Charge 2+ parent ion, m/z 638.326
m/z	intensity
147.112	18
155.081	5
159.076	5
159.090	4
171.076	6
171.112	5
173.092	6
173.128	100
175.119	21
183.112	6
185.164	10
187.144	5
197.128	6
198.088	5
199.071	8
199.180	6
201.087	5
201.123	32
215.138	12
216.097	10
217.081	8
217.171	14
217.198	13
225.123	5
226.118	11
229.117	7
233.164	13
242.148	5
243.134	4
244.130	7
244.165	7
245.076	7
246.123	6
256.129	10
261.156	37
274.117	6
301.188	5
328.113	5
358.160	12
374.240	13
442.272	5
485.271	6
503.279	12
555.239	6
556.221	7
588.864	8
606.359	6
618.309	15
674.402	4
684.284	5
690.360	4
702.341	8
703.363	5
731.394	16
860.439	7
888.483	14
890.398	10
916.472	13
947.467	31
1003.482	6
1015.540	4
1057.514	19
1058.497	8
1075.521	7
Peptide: SLQSELDEINK (0.99)
Modified residues: none | Elemental formula: C53H90N14O22 | Share of listed intensity explained: 60% | Backbone bonds with an ion: 9 of 10 | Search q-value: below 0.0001 | Protein's organism: Homo sapiens | Measured neutral mass: 1274.637 Da | Residues whose order the peaks leave open: S1-L2
Fragment matches: 147.112 -> y1, 173.128 -> a2, 183.112 -> b2-H2O, 198.088 -> internal-QS-H2O, 199.071 -> internal-SE-H2O, 201.123 -> b2, 215.138 -> internal-EL-CO, 216.097 -> internal-QS, 217.081 -> internal-SE, 225.123 -> internal-EL-H2O, 229.117 -> internal-LD, 242.148 -> internal-LQ, 243.134 -> internal-EL, 244.130 -> y2-NH3, 245.076 -> internal-DE, 261.156 -> y2, 301.188 -> a3, 358.160 -> internal-ELD, 374.240 -> y3, 485.271 -> y4-H2O, 503.279 -> y4, 618.309 -> y5, 731.394 -> y6, 860.439 -> y7, 947.467 -> y8, 1057.514 -> y9-H2O, 1058.497 -> y9-NH3, 1075.521 -> y9

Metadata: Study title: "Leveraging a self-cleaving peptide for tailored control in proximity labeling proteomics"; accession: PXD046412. Organism: Homo sapiens. The study tests a T2A self-cleaving peptide and a non-cleavable mutant as matched controls for TurboID proximity labeling, so that the protein of interest is present in both experimental and control setups. It is applied to find interactors of the glucocorticoid receptor and the SARS-CoV-2 nucleocapsid and NSP7 proteins in doxycycline-inducible human cells. Experimental condition: material: cells; extract: streptavidin pull-down of biotinylated proteins. enzyme=trypsin. The peptides were measured on Q Exactive HF. Fragment peaks have been charge-reduced to 1+ wherever their charge could be determined.